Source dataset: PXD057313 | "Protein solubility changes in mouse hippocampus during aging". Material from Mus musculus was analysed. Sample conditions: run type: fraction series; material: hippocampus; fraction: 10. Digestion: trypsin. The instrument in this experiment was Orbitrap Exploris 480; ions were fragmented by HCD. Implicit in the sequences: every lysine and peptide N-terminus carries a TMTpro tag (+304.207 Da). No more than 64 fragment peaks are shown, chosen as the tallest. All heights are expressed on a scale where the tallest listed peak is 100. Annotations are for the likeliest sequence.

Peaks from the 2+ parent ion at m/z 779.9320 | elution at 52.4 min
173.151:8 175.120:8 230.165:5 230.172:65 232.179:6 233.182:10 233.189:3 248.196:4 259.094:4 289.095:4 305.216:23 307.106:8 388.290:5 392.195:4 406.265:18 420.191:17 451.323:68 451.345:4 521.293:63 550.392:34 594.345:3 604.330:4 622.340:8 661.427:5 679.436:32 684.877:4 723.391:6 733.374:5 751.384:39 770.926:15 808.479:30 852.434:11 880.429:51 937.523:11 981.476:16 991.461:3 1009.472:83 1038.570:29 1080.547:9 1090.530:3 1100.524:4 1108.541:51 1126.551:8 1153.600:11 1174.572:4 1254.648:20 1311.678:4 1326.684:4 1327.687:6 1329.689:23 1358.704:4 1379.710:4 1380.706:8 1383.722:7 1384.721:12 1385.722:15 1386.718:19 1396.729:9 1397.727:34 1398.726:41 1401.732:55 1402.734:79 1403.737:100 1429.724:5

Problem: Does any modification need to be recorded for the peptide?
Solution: No modification to report.

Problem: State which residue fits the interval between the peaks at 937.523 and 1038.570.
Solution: The residue mass of threonine (T) is 101.048, which matches the gap of 101.047.

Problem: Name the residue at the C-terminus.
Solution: Lysine, i.e. K.

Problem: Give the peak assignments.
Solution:
| m/z | ion |
|---|---|
| 1009.472 | b6 |
| 451.323 | y1 |
| 521.293 | b2 |
| 880.429 | b5 |
| 1108.541 | b7 |
| 751.384 | b4 |
| 550.392 | y2 |
| 679.436 | y3 |
| 808.479 | y4 |
| 1038.570 | y6 |
| 305.216 | cleaved tag |
| 406.265 | b1 |
| 981.476 | a6 |
| 770.926 | parent-H2O++ |
| 937.523 | y5 |
| 852.434 | a5 |
| 1153.600 | y7 |
| 1080.547 | a7 |
| 622.340 | b3 |
| 723.391 | a4 |
| 661.427 | y3-H2O |
| 733.374 | b4-H2O |
| 604.330 | b3-H2O |
| 259.094 | internal EE |
| 594.345 | a3 |
| 1090.530 | b7-H2O |
| 991.461 | b6-H2O |

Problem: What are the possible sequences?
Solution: TDTEEEVK
Match probability: 99%

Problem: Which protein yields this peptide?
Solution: Rab GTPase-binding effector protein 1 (Rabep1, O35551), residues 338 to 345.